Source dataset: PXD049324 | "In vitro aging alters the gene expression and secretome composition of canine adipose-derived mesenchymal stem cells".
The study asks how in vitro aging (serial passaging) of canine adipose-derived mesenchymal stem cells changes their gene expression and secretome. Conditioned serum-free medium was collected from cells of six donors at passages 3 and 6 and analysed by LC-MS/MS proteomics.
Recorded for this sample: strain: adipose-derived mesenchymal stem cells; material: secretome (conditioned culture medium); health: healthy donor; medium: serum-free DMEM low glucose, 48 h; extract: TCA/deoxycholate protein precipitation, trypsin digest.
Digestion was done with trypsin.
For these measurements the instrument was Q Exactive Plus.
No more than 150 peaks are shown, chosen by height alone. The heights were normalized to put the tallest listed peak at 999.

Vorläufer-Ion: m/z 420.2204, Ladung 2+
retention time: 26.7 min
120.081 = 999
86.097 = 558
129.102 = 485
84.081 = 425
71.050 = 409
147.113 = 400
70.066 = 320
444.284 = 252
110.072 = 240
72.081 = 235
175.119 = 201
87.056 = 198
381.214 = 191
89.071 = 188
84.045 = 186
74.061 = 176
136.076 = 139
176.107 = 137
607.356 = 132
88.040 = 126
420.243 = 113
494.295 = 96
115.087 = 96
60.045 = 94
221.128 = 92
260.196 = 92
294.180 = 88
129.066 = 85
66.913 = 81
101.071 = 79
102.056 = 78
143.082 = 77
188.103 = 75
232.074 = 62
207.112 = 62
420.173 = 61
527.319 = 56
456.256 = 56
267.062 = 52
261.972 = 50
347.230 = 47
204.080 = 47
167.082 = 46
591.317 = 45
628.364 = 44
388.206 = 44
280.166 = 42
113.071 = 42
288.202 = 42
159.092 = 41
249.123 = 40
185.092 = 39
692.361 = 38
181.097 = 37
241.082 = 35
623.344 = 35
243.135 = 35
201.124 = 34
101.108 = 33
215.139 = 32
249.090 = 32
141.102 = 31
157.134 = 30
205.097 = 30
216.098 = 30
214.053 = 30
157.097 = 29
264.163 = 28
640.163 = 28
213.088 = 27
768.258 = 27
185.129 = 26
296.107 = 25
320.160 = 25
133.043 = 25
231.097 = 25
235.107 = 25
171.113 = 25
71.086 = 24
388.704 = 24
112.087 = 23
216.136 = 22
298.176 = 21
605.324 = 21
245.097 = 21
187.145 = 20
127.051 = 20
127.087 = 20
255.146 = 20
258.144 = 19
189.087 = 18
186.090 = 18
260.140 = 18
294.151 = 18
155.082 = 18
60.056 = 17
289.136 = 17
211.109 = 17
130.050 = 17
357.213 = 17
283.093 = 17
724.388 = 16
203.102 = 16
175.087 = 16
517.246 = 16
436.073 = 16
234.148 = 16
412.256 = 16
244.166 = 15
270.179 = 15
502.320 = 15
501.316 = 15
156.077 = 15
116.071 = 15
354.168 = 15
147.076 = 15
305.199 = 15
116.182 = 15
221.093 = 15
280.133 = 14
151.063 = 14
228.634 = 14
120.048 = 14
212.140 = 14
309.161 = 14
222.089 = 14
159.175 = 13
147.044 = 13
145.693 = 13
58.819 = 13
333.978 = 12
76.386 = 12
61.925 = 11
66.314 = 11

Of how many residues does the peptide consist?
The peptide is 7 residues long.

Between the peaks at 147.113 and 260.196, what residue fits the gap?
Subtraction gives 113.083, which matches the residue mass of leucine or isoleucine (L/I) (113.084).

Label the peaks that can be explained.
y1 +K (147.113) | y2 +L (260.196) | y3 +S (347.230) | y4 +P (444.284) | y5 +M[Oxidation] (591.317) | y6 +T (692.361) | b2 +FT (249.123) | y1-H2O (129.102) | y5-CH4SO (527.319) | y6-CH4SO (628.364) | a2 (221.128) | int. PSL-H2O (280.166) | int. PSL (298.176) | imm S (60.045) | imm P (70.066) | imm T (74.061) | imm K-NH3 (84.081) | imm L/I (86.097) | imm K (101.108) | imm F (120.081)

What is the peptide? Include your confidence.
1) FTM[Oxidation]PSLK [very high, 99%]
Probably mixed in: NTEISFK/2 at m/z 419.72, with b2 (216.098) | y2 (294.180) | y3 (381.214) | y4 (494.295) | y5 (623.344) | y6 (724.388)